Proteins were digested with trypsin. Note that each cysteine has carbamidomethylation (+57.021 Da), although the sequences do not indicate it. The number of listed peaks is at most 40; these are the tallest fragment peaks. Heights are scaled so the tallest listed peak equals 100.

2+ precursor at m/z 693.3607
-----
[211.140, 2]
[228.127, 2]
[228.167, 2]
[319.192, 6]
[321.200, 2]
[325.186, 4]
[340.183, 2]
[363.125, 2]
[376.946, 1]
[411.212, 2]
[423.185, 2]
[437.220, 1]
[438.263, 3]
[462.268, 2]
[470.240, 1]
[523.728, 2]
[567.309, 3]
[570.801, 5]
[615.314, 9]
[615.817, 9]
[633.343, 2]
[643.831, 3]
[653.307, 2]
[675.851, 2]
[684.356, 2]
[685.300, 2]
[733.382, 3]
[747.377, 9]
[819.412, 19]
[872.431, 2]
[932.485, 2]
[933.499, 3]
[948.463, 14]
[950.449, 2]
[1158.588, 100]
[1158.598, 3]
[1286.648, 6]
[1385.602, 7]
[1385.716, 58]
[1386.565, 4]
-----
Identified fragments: 319.192 y3+ +TAK, 633.343 y6+ +TNV, 819.412 y8+ +AD, 948.463 y9+ +E, 1158.598 y11+ +PI, 615.314 y12++ +A, 1286.648 y13+ +G, 643.831 y13++, 325.186 b4+, 438.263 b5+ +I, 567.309 b6+ +E, 570.801 y11-H2O++, 950.449 b10-H2O+, 684.356 prec-H2O++, 1385.716 prec+, 340.183 internal PIE, 615.817 y12++ 13C
Sequence: VGAPIEADTNVTAK (confidence 99%)
Molecular formula: C59H100N16O22 | Calculated mass: 1384.7198 Da | Matched intensity: 49% | Bonds covered: 8 of 13